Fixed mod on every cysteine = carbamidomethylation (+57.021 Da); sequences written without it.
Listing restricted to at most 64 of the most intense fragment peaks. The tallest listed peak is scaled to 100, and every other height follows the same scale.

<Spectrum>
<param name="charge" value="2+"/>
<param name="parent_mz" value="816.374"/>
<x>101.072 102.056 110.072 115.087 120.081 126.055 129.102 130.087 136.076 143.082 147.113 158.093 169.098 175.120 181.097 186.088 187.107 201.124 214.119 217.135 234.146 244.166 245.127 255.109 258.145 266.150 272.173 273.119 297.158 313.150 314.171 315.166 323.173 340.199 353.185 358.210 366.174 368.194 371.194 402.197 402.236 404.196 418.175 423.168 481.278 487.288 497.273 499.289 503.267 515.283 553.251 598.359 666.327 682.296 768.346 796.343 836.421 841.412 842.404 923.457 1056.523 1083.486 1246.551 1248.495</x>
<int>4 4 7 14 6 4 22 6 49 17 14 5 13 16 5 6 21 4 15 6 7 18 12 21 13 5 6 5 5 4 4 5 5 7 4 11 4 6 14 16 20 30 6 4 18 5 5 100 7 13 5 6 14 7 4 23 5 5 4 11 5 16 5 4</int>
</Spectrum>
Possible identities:
#1 AGGSLYCSAVYVCPK: probable
Mods: only the fixed ones
Monoisotopic mass: 1630.7483 Da
Intensity explained: 40%
Cleavages seen: 11 of 14
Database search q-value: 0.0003
Observed mass: 1630.733 Da
Matched peaks: 136.076 imm Y, 404.196 y3, 796.343 b8, 129.102 y1-H2O, 255.109 b4-H2O, 244.166 y2, 1083.486 y9, 666.327 y5, 147.113 y1, 258.145 internal GSL, 923.457 y8, 503.267 y4, 186.088 b3, 130.087 y1-NH3, 368.194 b5-H2O, 418.175 internal CSAV, 273.119 b4, 158.093 a3, 1246.551 y10, 315.166 internal GGSL, 836.421 y7, 423.168 internal YVC, 101.072 a2

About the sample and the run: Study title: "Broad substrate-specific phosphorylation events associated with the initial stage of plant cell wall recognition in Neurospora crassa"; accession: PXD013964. organism=Neurospora crassa. Sample details: strain: FGSC 2489; genotype: wild type; medium: Vogel's salts, pre-grown on 2% sucrose; treatment: cellobiose; dose: 0.5%; time: 2 minute. Enzymatic digestion was performed using trypsin. The peptides were measured on Q Exactive.